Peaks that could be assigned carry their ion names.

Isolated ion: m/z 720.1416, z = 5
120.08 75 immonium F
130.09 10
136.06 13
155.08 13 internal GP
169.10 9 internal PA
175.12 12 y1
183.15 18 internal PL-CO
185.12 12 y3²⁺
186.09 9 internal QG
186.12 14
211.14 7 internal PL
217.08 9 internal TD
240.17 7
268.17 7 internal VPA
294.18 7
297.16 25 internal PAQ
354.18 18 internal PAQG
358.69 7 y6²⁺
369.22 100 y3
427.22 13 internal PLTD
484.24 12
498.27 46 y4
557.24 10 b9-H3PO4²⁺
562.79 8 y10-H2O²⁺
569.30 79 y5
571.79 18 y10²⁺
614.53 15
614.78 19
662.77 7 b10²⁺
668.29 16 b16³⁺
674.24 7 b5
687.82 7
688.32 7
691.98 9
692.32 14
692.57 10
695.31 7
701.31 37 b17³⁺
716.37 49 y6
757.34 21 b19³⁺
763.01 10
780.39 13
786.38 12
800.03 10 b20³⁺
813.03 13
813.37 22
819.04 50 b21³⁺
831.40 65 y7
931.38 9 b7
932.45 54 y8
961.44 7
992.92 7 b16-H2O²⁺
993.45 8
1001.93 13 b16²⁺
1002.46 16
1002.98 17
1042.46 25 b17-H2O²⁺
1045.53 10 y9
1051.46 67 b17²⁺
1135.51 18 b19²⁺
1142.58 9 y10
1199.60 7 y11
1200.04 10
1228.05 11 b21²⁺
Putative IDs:
1. EYHEDEKT[Phospho]VLLDHQGQVPAQGPLTDFAEPPR (very high)
Elemental formula: C155H235N42O55P
Explained intensity: 78%
Bond coverage: 16 of 30
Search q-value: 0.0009
Source protein: Type IV / VI secretion system DotU domain-containing protein (PA1668, Q9I357)
Species: Pseudomonas aeruginosa

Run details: The origin of the sample is Pseudomonas aeruginosa PAO1. Recorded for this sample: strain: PAO1; genotype: overexpression of pfkA-pfkB-pfpC (KKP) from pHERD20T; treatment: L-arabinose induction; medium: LB with ampicillin. Digested with trypsin. Instrument used: Q Exactive HF. Fragmentation used: HCD.